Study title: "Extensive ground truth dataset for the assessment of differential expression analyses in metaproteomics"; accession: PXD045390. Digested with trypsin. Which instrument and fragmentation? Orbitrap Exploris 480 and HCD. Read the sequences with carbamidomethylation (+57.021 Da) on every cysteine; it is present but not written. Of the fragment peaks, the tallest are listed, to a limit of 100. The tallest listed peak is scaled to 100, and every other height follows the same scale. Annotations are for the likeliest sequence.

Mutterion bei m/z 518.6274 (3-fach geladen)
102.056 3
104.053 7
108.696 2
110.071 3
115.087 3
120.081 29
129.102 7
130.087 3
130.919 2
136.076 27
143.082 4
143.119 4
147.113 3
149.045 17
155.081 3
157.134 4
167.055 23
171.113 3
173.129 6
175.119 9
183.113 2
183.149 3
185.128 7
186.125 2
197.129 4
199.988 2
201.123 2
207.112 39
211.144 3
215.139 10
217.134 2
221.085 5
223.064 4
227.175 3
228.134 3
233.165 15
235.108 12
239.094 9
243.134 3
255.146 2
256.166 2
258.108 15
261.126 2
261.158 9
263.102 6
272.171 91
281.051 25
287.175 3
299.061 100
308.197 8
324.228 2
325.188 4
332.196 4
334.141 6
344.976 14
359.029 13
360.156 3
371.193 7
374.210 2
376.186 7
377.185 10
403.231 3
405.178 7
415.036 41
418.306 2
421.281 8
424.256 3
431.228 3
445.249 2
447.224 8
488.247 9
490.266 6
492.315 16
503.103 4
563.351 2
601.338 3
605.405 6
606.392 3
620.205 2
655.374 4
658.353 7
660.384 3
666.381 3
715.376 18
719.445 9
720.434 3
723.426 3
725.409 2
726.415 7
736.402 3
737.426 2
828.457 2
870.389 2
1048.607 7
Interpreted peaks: 175.119: y1+, 272.171: y2+, 488.247: y4+, 601.338: y5+, 658.353: y6+, 715.376: y7+, 828.457: y8+, 660.384: y13++, 235.108: b2+, 655.374: b6+, 726.415: b7+, 255.146: y2-NH3+, 1048.607: b11-H2O+, 207.112: a2+, 228.134: internal-LGG, 308.197: internal-PPI, 324.228: internal-PIL, 421.281: internal-PPIL, 492.315: internal-PPILA, 605.405: internal-PPILAL, 136.076: imm Y
Interpretation: AYPPILALGGLTDPR 99%
Modified residues: none; Chemical formula: C72H116N18O20; Precursor mass error: -0.6 ppm; Matched intensity: 34%; Bond coverage: 9 of 14; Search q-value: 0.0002; Observed mass: 1552.860 Da; Order not shown by the fragments: A1-Y2, P3-L6, T12-D13